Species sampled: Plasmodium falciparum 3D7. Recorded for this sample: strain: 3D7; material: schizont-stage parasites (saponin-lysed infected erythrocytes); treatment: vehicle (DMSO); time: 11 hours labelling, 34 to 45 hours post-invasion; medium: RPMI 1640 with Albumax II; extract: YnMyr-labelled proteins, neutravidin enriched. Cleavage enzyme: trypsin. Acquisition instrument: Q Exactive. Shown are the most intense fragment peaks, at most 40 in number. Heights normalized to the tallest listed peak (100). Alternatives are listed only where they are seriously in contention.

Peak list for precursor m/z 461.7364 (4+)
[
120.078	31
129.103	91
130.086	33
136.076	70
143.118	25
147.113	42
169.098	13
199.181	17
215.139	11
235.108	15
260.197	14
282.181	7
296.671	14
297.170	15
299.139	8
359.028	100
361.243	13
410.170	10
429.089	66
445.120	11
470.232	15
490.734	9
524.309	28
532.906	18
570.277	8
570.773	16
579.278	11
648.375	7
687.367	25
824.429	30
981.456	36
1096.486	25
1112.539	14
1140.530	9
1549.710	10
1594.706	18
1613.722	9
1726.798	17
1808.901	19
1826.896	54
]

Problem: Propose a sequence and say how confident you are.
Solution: KGISEKDFN[+0.9840]HYYTLK (prob. 95%)

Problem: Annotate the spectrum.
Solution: 120.078 -> Imm-F | 129.103 -> y1-H2O+ | 130.086 -> y1-NH3+ | 136.076 -> Imm-Y | 147.113 -> y1+ | 169.098 -> b2-NH3+ | 260.197 -> y2+ | 282.181 -> b3-NH3+ | 361.243 -> y3+ | 470.232 -> y7++ | 524.309 -> y4+ | 570.277 -> b10-H2O++ | 570.773 -> b10-NH3++ | 579.278 -> b10++ | 687.367 -> y5+ | 824.429 -> y6+ | 1140.530 -> b10-NH3+

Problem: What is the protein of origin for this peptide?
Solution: Merozoite surface protein 1 (MSP1, Q8I0U8), residues 578 to 592.

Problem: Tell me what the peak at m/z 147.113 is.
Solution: The ion observed at m/z 147.113 is y1+. It represents the last residue (K), charge 1+.

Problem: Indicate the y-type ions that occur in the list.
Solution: y1, y2, y3, y4, y5, y6 and y7.

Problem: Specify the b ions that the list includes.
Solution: b10.